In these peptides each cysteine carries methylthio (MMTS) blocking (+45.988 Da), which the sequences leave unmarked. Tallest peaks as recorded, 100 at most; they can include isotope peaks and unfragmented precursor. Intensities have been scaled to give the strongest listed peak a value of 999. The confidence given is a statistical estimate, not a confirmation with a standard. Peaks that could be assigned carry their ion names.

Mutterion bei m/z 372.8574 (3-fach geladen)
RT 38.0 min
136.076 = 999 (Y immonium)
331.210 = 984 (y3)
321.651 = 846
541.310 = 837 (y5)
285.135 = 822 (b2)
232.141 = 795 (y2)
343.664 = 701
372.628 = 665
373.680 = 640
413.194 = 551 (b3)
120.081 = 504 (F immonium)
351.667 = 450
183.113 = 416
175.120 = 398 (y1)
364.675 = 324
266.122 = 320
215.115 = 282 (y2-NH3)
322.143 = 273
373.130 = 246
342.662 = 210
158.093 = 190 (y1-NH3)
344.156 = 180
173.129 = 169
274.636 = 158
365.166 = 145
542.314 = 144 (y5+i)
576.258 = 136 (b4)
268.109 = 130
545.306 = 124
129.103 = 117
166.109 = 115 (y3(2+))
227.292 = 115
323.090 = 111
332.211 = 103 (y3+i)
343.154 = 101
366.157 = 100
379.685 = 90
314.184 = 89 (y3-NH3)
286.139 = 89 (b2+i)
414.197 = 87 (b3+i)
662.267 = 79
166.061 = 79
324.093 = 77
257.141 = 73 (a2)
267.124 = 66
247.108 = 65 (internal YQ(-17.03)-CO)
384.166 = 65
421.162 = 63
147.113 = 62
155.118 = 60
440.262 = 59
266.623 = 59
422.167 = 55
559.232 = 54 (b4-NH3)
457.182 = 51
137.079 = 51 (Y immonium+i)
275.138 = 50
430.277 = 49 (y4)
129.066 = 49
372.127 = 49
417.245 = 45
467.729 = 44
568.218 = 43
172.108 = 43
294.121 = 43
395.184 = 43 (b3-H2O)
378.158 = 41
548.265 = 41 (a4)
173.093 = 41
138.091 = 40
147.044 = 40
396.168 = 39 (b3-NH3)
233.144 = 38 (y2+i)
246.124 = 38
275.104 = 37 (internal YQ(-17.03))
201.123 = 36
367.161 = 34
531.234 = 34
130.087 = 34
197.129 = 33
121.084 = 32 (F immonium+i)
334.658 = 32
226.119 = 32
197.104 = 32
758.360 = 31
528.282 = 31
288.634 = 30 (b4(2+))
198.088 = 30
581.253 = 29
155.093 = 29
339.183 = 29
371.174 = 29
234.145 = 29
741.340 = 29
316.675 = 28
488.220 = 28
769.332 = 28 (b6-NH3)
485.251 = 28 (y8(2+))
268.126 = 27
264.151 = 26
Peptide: FHQYQ(-17.03)VVGR
Certainty: 0.90
Mods: ammonia loss on Q5; Formula: C52H73N15O13; Monoisotopic mass: 1115.5512 Da; Mass error: -0.8 ppm; Share of listed intensity explained: 47%; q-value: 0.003

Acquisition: Organism: Arabidopsis thaliana. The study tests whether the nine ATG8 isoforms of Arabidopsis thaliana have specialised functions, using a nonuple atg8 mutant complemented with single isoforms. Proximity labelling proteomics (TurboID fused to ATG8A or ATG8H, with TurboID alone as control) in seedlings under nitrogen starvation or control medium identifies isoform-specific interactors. enzyme=trypsin. Fragmentation by HCD; spectra measured on Orbitrap Exploris 480.